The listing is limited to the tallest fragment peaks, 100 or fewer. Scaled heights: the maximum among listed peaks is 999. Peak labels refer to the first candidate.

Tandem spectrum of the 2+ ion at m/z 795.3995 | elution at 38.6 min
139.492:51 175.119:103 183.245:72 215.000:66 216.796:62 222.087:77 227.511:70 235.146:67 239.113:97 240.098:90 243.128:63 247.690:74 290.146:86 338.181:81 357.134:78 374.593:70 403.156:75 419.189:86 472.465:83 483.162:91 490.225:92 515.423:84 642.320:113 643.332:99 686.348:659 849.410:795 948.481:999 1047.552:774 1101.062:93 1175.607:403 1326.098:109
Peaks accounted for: y1 = 175.119, y2 = 290.146, y3 = 419.189, y4 = 490.225, y6 = 686.348, y7 = 849.410, y8 = 948.481, y9 = 1047.552, y10 = 1175.607, b6 = 642.320, y11-H2O++ = 643.332
Likeliest peptide: TGQQQVVYPVAEDR, probability 0.99
Modified residues: none
Molecular formula: C68H108N20O24
Share of listed intensity explained: 73%
Backbone bonds with an ion: 9 of 13
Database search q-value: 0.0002
Source protein: ABC transporter substrate-binding protein (THSYN_30885, A0A2K8UIC6)
Measured neutral mass: 1588.784 Da
Order not fixed by the main ion series: T1-Q4, P9-V10

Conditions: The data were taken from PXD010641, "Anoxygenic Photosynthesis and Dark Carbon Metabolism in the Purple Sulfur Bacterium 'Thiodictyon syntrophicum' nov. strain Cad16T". organism=Candidatus Thiodictyon syntrophicum str. Cad16. Sample conditions: strain: Cad16T; genome: GCA_002813775.1; material: cells from in situ dialysis bag culture; medium: autotrophic Pfennig's medium II; setting: Lake Cadagno chemocline, in situ. Proteolysis was carried out with trypsin. Mass spectrometer: Q Exactive. Fragmentation method: HCD.